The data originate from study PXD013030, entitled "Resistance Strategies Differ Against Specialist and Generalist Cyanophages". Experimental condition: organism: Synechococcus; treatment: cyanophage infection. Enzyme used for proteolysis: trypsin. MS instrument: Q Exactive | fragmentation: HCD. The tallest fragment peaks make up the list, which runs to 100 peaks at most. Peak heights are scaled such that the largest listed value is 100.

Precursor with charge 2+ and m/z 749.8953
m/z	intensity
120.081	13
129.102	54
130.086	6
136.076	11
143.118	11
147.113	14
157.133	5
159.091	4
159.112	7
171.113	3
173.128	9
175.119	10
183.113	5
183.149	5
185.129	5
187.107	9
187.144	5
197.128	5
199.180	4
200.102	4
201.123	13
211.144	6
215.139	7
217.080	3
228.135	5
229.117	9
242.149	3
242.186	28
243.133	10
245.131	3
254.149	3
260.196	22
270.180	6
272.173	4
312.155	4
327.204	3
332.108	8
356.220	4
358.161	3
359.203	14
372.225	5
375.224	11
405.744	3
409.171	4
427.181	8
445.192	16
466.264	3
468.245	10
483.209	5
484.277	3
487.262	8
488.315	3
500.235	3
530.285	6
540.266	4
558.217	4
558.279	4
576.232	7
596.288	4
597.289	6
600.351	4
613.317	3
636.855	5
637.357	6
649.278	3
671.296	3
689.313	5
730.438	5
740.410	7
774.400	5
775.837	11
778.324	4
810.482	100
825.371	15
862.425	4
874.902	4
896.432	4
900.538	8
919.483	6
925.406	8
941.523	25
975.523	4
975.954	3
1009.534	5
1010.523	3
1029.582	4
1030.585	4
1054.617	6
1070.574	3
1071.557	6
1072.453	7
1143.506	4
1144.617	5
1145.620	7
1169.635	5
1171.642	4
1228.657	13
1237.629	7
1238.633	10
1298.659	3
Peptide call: LSEDLMPLLQPSR
Certainty: 0.90
Modifications: none
Mass error: -6.7 ppm
Intensity explained: 32%
Cleavages seen: 9 of 12
Residues whose order the peaks leave open: L1-S2, P7-L8, P11-S12
Explained peaks: [(175.12, "y1"), (359.20, "y3"), (487.26, "y4"), (600.35, "y5"), (810.48, "y7"), (405.74, "y7++"), (941.52, "y8"), (1169.64, "y10"), (201.12, "b2"), (445.19, "b4"), (558.28, "b5"), (689.31, "b6"), (183.11, "b2-H2O"), (312.16, "b3-H2O"), (427.18, "b4-H2O"), (540.27, "b5-H2O"), (173.13, "a2"), (530.29, "a5"), (332.11, "internal SED"), (358.16, "internal EDL")]